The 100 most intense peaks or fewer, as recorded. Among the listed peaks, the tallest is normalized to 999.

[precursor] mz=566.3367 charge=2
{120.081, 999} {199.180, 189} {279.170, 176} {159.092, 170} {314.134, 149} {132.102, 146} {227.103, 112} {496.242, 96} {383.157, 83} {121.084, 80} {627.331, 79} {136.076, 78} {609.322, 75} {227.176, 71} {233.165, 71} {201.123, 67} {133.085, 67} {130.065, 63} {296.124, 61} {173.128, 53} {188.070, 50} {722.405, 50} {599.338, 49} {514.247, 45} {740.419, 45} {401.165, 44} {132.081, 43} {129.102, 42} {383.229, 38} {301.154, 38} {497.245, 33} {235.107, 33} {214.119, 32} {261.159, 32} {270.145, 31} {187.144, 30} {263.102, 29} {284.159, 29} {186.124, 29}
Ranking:
* ILPESSILFL | confident, 99%
Mods: none; Calculated mass: 1130.6587 Da; Precursor mass error: +0.1 ppm; Intensity explained: 70%; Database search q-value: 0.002; Protein match: Isochorismatase domain-containing protein 2A (Isoc2a, P85094); Residues: 11-20; Measured neutral mass: 1130.659 Da; Residues whose order the peaks leave open: P3-S6
Peak assignments:
120.081 → Imm-F
121.084 → Imm-F M+1
132.102 → y1+
173.128 → int SI-CO
199.180 → a2+
201.123 → int SI
227.103 → int PE
227.176 → b2+
261.159 → y2-H2O+
279.170 → y2+
296.124 → int PES-H2O
314.134 → int PES
401.165 → int PESS
514.247 → int PESSI
599.338 → a6+
609.322 → b6-H2O+
627.331 → b6+
722.405 → b7-H2O+
740.419 → b7+

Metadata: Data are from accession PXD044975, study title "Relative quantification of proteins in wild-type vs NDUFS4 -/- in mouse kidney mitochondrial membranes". Sample from Mus musculus. Enzyme: trypsin. Which instrument and fragmentation? Q Exactive HF and HCD.